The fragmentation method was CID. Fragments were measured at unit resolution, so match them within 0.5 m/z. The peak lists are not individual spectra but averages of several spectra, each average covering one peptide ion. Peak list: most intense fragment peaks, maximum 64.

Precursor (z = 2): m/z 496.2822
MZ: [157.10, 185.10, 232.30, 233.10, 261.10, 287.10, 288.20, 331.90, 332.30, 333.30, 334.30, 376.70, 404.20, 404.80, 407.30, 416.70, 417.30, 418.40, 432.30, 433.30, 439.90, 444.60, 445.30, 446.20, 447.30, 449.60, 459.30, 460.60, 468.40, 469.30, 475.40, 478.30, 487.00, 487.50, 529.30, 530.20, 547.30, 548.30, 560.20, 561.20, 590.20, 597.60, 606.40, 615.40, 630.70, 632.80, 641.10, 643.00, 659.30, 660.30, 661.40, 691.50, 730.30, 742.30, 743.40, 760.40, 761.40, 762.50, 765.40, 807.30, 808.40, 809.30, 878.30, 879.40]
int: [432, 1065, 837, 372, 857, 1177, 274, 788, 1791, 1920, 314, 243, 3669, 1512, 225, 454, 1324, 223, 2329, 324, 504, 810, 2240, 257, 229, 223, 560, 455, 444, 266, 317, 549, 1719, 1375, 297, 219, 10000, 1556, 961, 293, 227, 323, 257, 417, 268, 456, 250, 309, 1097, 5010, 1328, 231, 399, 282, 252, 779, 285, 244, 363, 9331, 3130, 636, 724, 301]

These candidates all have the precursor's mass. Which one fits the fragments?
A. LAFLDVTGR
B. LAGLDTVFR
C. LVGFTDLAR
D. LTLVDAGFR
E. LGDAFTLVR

Candidate A. b and y ion matches: 15 for A, 5 for B, 4 for C, 3 for D and 2 for E.

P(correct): 0.99
Peak identities:
547.30  y5
807.30  y7
660.30  y6
404.20  y7++
808.40  y7 isotope
432.30  y4
445.30  b4
333.30  y3
332.30  b3
548.30  y5 isotope
487.50  precursor-H2O++
661.40  y6 isotope
417.30  a4
659.30  b6
185.10  b2
560.20  b5
232.30  y2
760.40  b7
878.30  y8
433.30  y4 isotope
879.40  y8 isotope
529.30  y5-H2O
561.20  b5 isotope
761.40  b7 isotope
742.30  b7-H2O
446.20  b4 isotope